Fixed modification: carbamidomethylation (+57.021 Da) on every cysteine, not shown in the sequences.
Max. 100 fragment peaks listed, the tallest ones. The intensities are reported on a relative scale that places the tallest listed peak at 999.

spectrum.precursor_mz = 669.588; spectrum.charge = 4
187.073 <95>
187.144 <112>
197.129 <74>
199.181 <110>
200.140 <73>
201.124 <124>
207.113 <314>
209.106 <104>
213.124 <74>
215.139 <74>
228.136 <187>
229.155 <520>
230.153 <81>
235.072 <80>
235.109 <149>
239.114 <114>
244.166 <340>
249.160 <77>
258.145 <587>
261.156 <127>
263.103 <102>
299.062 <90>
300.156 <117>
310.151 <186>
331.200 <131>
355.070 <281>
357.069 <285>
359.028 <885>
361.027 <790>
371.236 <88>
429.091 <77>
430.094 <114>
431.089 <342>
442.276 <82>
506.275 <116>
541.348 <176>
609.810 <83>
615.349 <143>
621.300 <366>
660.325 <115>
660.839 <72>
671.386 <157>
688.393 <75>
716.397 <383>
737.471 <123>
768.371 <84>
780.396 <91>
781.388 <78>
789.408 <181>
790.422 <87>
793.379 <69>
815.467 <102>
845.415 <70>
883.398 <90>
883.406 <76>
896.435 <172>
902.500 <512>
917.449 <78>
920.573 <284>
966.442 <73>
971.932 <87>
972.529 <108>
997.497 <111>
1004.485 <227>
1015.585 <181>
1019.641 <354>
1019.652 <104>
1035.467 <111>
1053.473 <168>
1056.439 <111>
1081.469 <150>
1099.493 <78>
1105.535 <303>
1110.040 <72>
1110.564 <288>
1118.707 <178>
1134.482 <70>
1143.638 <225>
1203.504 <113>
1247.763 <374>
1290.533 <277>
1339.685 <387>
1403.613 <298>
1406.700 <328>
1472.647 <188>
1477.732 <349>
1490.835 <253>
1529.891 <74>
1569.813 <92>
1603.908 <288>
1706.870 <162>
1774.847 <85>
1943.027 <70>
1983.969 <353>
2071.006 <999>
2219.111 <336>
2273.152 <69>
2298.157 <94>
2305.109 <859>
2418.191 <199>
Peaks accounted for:
* 244.166 = y2
* 331.200 = y3
* 615.349 = y6
* 716.397 = y7
* 815.467 = y8
* 902.500 = y9
* 1015.585 = y10
* 1143.638 = y12
* 1569.813 = y16
* 1706.870 = y17
* 1983.969 = y20
* 2071.006 = y21
* 2305.109 = y23
* 2418.191 = y24
* 258.145 = b3
* 371.236 = b4
* 845.415 = y17-NH3++
* 230.153 = a3
Hits: {"SGIISFSGGYHGMTHGALSVTGNLSPK": "almost certain, 99%"}
PTMs: none; Molecular formula: C117H183N33O37S; Calculated monoisotopic mass: 2674.3173 Da; Matched intensity: 28%; Bond coverage: 14 of 26; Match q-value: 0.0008; Observed mass: 2674.323 Da

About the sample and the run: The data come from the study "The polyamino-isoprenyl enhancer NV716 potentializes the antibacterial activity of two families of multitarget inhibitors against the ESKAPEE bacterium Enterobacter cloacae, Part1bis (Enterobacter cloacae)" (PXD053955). The sample was sourced from Enterobacter cloacae. Conditions of this sample: strain: ATCC 23355; material: cell lysate; extract: streptavidin enrichment of click-labelled proteins. The protease used was trypsin. Run on Q Exactive Plus. The peak lists were processed by MaxQuant, which moves fragments of known charge to their 1+ m/z.